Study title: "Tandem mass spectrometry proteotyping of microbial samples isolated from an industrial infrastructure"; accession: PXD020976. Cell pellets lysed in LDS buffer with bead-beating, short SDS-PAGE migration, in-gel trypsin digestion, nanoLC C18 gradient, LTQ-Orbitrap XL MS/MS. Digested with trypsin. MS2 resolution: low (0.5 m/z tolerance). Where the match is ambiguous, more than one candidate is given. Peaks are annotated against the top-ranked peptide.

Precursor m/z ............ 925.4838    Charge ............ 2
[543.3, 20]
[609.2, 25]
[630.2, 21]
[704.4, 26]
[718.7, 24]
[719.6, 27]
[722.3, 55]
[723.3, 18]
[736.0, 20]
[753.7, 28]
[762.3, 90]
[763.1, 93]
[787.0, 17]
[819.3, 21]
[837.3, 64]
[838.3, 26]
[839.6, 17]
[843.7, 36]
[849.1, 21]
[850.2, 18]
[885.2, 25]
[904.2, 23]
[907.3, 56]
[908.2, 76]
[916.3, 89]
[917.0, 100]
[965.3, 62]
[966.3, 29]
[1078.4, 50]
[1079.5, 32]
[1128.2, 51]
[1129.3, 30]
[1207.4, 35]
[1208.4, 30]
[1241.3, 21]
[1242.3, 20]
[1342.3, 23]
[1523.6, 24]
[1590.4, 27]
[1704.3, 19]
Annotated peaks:
mz,ion
609.2,y5+
722.3,y6+
837.3,y7+
965.3,y8+
1078.4,y9+
1207.4,y10+
718.7,y12++
1523.6,y13+
762.3,y13++
843.7,y14++
885.2,b7+
1128.2,b9+
1241.3,b10+
819.3,y7-H2O+
916.3,parent-H2O++
723.3,y6+ isotope
838.3,y7+ isotope
966.3,y8+ isotope
1079.5,y9+ isotope
1129.3,b9+ isotope
1208.4,y10+ isotope
1242.3,b10+ isotope
Best candidate: YYSTQEIKDLTTFLK
ID confidence: very strong
Monoisotopic mass: 1848.9509 Da | Mass error: +1.1 ppm | Share of listed intensity explained: 58% | Cleavages seen: 9 of 14